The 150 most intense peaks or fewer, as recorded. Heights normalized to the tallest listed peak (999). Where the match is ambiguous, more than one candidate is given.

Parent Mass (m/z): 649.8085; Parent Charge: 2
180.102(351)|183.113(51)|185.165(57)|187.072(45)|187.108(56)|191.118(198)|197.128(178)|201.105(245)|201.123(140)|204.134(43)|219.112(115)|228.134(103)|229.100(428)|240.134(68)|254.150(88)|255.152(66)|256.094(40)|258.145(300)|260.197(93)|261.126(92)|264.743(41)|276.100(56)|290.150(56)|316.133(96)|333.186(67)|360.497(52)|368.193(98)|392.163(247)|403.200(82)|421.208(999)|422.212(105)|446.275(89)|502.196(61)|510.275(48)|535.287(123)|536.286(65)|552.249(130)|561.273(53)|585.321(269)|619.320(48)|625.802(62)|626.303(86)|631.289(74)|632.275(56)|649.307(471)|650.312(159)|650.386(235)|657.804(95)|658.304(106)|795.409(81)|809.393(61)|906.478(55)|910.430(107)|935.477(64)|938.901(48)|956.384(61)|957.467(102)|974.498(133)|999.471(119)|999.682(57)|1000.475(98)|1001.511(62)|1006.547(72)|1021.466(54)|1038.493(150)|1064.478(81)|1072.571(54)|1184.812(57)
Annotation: {"197.128": "b2-CH4SO", "1038.493": "y8", "974.498": "y8-CH4SO", "910.430": "y7", "260.197": "y2", "261.126": "b2", "446.275": "y3", "795.409": "y6", "1021.466": "y8-NH3"}
Putative IDs: {"LM(+15.99)QDM(+15.99)TTWLK": "90%"}
Molecular formula: C56H91N13O18S2 | Monoisotopic mass: 1297.6046 Da | Mass error: -1.7 ppm | Share of listed intensity explained: 12% | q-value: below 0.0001 | Protein match: Secondary thiamine-phosphate synthase enzyme (CT0339, Q8KFI7) | Protein positions: 59-68 | Species: Chlorobaculum tepidum | Order not fixed by the main ion series: L1-M2, M5-T7, L9-K10

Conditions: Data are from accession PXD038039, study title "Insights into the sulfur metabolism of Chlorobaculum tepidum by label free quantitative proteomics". The sample originates from Chlorobaculum tepidum TLS. Recorded for this sample: material: whole cell lysate; time: 20 hours post incubation. Peptides were produced with trypsin as the protease. The fragmentation method was HCD.